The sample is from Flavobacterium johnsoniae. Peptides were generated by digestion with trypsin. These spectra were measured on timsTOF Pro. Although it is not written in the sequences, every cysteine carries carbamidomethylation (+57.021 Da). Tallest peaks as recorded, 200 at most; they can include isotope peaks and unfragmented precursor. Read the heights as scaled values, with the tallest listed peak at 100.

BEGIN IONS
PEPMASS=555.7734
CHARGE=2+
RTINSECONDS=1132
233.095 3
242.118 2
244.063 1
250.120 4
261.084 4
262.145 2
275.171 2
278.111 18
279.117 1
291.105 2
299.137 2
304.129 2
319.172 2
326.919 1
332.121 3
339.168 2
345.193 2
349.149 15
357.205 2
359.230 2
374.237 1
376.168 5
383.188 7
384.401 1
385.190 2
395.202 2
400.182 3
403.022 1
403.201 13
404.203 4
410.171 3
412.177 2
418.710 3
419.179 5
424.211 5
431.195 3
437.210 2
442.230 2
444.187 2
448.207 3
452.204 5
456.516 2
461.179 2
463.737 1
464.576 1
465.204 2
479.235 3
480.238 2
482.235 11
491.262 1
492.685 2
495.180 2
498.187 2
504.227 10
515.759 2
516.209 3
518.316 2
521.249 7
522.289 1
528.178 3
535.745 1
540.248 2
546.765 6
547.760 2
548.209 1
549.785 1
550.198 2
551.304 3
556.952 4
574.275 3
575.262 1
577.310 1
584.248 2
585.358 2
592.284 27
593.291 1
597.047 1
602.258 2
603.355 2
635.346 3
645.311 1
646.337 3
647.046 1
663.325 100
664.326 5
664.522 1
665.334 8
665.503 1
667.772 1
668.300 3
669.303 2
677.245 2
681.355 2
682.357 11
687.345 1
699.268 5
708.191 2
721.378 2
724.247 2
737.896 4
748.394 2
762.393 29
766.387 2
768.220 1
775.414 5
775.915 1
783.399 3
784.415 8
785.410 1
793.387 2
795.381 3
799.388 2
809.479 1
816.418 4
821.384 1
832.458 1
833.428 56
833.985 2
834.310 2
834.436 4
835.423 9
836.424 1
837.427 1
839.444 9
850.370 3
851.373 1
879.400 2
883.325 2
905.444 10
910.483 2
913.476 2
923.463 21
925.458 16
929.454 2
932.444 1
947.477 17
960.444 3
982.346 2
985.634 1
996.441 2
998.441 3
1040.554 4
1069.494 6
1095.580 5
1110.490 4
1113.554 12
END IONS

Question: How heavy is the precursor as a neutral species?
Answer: It comes to 1109.532 Da, via (m/z − 1.00728) × 2.

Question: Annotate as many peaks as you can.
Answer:
* 250.120 = a2
* 261.084 = b2-17
* 278.111 = b2
* 279.117 = b2 M+1
* 332.121 = b3-17
* 349.149 = b3
* 376.168 = y3-17
* 431.195 = b4-17
* 504.227 = y4-17
* 521.249 = y4
* 546.765 = precursor-18^2
* 574.275 = y5-18
* 575.262 = y5-17
* 592.284 = y5
* 593.291 = y5 M+1
* 645.311 = y6-18
* 663.325 = y6
* 664.326 = y6 M+1
* 762.393 = y7
* 833.428 = y8
* 834.436 = y8 M+1
* 929.454 = y9-18
* 947.477 = y9

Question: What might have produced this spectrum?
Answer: YNAVAAQMSR
Est. probability: 99%
Lower-ranked matches: none found

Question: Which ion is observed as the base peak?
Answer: The ion y6 accounts for m/z 663.325: the last 6 residues (AAQMSR), charge 1+.

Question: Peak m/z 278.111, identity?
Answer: Identity of m/z 278.111: b2 - the first 2 residues (YN), charge 1+.